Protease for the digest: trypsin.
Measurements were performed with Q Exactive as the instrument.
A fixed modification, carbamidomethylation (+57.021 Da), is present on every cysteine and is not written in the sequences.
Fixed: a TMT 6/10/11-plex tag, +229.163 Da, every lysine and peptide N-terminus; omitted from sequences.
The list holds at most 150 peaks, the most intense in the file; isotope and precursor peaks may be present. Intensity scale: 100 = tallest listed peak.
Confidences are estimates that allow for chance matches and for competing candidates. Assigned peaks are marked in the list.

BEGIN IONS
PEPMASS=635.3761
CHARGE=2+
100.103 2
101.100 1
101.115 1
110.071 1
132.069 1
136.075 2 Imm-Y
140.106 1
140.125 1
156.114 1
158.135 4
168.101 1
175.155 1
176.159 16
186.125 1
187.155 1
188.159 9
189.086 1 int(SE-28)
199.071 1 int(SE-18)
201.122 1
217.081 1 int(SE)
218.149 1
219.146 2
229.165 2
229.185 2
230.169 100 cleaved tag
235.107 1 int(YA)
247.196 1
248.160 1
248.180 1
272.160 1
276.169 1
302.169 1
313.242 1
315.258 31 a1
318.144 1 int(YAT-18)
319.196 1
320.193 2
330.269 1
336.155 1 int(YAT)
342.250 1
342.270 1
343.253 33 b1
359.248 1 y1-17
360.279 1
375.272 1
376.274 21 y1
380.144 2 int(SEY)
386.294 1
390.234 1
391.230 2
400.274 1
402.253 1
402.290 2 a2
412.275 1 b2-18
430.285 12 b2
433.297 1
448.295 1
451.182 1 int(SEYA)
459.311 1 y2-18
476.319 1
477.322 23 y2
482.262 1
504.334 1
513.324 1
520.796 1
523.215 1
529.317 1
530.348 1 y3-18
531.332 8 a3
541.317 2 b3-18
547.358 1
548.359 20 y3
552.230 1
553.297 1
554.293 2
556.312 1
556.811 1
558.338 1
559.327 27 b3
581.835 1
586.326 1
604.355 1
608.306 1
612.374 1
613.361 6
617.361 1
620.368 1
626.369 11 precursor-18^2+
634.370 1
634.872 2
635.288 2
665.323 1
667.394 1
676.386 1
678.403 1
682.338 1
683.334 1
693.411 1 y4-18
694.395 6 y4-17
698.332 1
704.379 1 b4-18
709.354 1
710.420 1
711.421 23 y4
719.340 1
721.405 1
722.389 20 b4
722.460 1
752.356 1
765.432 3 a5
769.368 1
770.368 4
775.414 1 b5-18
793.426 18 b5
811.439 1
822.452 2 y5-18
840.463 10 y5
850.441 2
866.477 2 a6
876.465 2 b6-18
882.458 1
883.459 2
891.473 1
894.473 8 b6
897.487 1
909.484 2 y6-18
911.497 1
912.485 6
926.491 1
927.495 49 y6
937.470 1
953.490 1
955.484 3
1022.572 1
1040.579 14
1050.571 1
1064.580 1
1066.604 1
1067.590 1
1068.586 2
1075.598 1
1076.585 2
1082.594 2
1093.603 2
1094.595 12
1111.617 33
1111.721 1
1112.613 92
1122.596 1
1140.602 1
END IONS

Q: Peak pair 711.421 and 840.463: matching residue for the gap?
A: The gap comes to 129.042. The residue that fits is glutamate (E), residue mass 129.043.

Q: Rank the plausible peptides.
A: ISEYATK
Estimated confidence: 99%

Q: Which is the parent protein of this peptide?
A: Glutamate dehydrogenase (NEMVEDRAFT_v1g227888, A7RFX2), residues 299 to 305.

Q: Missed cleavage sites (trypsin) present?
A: Zero.